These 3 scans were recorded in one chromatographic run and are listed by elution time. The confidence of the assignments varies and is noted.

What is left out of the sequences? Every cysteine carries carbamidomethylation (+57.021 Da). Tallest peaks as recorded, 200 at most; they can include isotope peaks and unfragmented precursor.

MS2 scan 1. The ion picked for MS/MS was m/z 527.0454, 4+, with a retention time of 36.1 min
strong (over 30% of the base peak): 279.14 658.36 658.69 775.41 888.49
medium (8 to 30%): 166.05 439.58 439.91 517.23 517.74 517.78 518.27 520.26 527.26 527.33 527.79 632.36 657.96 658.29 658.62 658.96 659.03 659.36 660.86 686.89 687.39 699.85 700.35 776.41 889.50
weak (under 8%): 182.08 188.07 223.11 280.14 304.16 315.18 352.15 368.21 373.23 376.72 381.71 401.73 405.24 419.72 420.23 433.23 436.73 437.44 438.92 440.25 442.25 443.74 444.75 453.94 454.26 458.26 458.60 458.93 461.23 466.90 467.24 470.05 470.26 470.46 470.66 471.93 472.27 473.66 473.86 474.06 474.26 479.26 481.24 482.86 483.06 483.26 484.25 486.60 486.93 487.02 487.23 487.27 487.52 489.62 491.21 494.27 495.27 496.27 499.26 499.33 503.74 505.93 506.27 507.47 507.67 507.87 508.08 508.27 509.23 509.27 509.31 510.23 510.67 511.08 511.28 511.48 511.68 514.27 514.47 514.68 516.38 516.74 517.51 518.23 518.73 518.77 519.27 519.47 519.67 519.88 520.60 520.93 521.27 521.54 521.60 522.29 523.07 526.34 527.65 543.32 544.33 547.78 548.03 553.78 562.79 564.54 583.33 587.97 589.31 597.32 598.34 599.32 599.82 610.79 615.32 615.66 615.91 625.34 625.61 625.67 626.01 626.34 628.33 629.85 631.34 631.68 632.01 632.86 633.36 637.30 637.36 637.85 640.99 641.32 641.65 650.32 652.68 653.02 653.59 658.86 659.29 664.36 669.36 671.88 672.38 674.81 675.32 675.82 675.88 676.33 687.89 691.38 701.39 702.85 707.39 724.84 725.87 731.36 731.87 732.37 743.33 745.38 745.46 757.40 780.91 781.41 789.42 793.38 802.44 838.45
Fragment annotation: none
Shortlist: unassigned

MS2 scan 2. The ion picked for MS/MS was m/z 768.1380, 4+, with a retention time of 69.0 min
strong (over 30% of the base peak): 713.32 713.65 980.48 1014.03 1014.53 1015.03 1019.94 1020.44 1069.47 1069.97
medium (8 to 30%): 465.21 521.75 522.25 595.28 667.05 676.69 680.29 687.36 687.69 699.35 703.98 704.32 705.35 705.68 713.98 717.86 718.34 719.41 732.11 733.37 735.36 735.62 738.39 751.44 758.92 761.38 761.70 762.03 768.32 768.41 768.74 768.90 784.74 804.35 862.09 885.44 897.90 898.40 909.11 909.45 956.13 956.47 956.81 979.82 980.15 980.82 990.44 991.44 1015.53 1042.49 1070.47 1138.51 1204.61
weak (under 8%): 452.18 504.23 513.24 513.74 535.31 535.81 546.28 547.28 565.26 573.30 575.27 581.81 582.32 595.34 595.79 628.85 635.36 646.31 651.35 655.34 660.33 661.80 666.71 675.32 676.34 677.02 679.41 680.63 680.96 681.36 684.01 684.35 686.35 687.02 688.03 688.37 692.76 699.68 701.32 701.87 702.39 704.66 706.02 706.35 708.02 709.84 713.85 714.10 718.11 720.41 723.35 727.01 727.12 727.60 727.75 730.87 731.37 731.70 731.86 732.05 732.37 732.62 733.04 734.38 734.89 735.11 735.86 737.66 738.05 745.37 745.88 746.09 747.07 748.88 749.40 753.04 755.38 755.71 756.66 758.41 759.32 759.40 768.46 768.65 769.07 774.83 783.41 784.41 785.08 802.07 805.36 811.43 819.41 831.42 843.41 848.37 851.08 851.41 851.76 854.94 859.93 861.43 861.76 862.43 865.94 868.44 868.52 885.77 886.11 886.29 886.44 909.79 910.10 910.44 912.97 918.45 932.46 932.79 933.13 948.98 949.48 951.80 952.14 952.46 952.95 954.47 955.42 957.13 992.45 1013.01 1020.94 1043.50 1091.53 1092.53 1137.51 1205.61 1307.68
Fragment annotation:
| m/z | ion |
|---|---|
| 1014.03 | y19^2+ |
| 735.86 | y27^4+ |
| 465.21 | b8^2+ |
| 1042.49 | b9 |
| 521.75 | b9^2+ |
| 1013.01 | b18^2+ |
| 851.08 | b23^3+ |
| 932.46 | b25^3+ |
| 956.13 | b26^3+ |
| 979.82 | b27^3+ |
| 843.41 | y16-18^2+ |
| 513.24 | b9-17^2+ |
| 513.74 | b9-17^2+ isotope |
| 522.25 | b9^2+ isotope |
| 851.41 | b23^3+ isotope |
| 851.76 | b23^3+ 2nd isotope |
| 932.79 | b25^3+ isotope |
| 933.13 | b25^3+ 2nd isotope |
| 956.47 | b26^3+ isotope |
| 956.81 | b26^3+ 2nd isotope |
| 957.13 | b26^3+ 3rd isotope |
| 980.15 | b27^3+ isotope |
| 980.48 | b27^3+ 2nd isotope |
| 980.82 | b27^3+ 3rd isotope |
| 1014.53 | y19^2+ isotope |
| 1015.03 | y19^2+ 2nd isotope |
| 1015.53 | y19^2+ 3rd isotope |
| 1043.50 | b9 isotope |
Shortlist:
1) KRANDDNDIPIIEARSTDKPGEDPFAAL with an M+1 precursor (confidence 60%)

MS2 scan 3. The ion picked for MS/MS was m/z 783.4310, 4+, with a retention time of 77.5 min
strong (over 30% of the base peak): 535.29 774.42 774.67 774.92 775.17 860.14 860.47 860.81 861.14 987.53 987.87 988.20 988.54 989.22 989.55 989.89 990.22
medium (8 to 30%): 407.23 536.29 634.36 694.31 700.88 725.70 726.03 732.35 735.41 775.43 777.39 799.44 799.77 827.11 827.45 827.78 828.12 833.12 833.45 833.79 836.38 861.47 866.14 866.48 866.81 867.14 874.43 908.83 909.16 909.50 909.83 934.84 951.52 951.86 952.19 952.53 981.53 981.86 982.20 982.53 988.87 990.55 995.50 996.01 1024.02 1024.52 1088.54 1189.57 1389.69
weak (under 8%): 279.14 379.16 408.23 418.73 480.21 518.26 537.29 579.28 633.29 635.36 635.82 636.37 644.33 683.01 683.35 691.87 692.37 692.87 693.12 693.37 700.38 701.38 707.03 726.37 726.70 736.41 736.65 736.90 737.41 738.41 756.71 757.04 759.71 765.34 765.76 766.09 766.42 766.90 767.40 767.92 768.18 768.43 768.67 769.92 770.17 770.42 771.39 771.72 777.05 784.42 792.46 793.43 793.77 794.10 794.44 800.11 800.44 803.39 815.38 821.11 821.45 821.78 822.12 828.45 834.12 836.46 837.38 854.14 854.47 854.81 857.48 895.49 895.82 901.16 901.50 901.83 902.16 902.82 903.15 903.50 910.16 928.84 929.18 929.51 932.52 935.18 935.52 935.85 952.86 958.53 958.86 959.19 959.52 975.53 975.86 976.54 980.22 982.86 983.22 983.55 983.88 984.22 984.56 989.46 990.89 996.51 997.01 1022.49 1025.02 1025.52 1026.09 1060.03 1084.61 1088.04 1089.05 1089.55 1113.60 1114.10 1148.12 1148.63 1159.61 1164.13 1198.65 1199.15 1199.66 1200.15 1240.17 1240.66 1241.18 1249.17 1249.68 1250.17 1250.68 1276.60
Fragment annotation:
| m/z | ion |
|---|---|
| 279.14 | y2 |
| 407.23 | y3 |
| 535.29 | y4 |
| 634.36 | y5 |
| 735.41 | y6 |
| 836.46 | y7 |
| 418.73 | y7^2+ |
| 901.16 | y25^3+ |
| 934.84 | y26^3+ |
| 958.53 | y27^3+ |
| 987.53 | y28^3+ |
| 792.46 | b16^2+ |
| 1026.09 | b21^2+ |
| 1148.12 | b23^2+ |
| 1198.65 | b24^2+ |
| 799.44 | b24^3+ |
| 1249.17 | b25^2+ |
| 833.12 | b25^3+ |
| 866.14 | b26^3+ |
| 908.83 | b27^3+ |
| 951.52 | b28^3+ |
| 989.22 | b29^3+ |
| 518.26 | y4-17 |
| 901.50 | y8-64 |
| 895.49 | b10-18 |
| 1240.17 | b25-18^2+ |
| 408.23 | y3 isotope |
| 536.29 | y4 isotope |
| 537.29 | y4 2nd isotope |
| 635.36 | y5 isotope |
| 636.37 | y5 2nd isotope |
| 736.41 | y6 isotope |
| 737.41 | y6 2nd isotope |
| 799.77 | b24^3+ isotope |
| 800.11 | b24^3+ 2nd isotope |
| 800.44 | b24^3+ 3rd isotope |
| 833.45 | b25^3+ isotope |
| 833.79 | b25^3+ 2nd isotope |
| 834.12 | b25^3+ 3rd isotope |
| 866.48 | b26^3+ isotope |
| 866.81 | b26^3+ 2nd isotope |
| 867.14 | b26^3+ 3rd isotope |
| 909.16 | b27^3+ isotope |
| 909.50 | b27^3+ 2nd isotope |
| 909.83 | b27^3+ 3rd isotope |
| 935.18 | y26^3+ isotope |
| 951.86 | b28^3+ isotope |
| 952.19 | b28^3+ 2nd isotope |
| 952.53 | b28^3+ 3rd isotope |
| 958.86 | y27^3+ isotope |
| 959.19 | y27^3+ 2nd isotope |
| 959.52 | y27^3+ 3rd isotope |
| 987.87 | y28^3+ isotope |
| 988.20 | y28^3+ 2nd isotope |
| 988.54 | y28^3+ 3rd isotope |
| 989.55 | b29^3+ isotope |
| 989.89 | b29^3+ 2nd isotope |
| 990.22 | b29^3+ 3rd isotope |
| 1148.63 | b23^2+ isotope |
| 1199.15 | b24^2+ isotope |
| 1199.66 | b24^2+ 2nd isotope |
| 1200.15 | b24^2+ 3rd isotope |
| 1240.66 | b25-18^2+ isotope |
| 1249.68 | b25^2+ isotope |
| 1250.17 | b25^2+ 2nd isotope |
| 1250.68 | b25^2+ 3rd isotope |
Shortlist:
1) GISATDGVVIATEKKLPSALVDETTVQKIM(ox) (confidence 90%)
Protein's organism: Chlamydomonas reinhardtii

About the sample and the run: Source species: Chlamydomonas reinhardtii. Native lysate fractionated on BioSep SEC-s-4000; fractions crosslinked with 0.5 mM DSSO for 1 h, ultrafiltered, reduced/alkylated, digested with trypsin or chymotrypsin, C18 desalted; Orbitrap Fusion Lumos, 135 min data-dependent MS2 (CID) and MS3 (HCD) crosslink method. Experimental condition: run type: fraction series; strain: UTEX 90; material: whole-cell native extract; treatment: DSSO crosslinking (0.5 mM, 1 hour); extract: size exclusion chromatography fraction of native extract; fraction: SEC fraction 16. The proteins underwent chymotrypsin digestion. Note that the data were acquired on Orbitrap Fusion Lumos with CID fragmentation.